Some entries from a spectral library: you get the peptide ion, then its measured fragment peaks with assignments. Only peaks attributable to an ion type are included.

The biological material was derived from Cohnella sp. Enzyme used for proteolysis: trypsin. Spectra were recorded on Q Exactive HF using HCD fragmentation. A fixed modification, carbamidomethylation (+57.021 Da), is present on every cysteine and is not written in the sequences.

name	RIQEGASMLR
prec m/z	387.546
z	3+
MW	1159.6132
101.071 / 318 [imm(Q)] | 102.055 / 503 [imm(E)]
175.119 / 1000 [y_1] | 270.192 / 377 [b_2]
288.203 / 391 [y_2] | 398.250 / 458 [b_3]
506.276 / 879 [y_4] | 584.316 / 467 [b_5]
P(correct): 99%

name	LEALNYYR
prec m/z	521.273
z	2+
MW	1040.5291
102.056 / 346 [imm(E)] | 136.076 / 446 [imm(Y)]
175.119 / 849 [y_1] | 215.139 / 716 [a_2]
243.134 / 613 [b_2] | 615.285 / 304 [y_4]
728.378 / 348 [y_5] | 799.411 / 1000 [y_6]
928.451 / 284 [y_7]
P(correct): 99%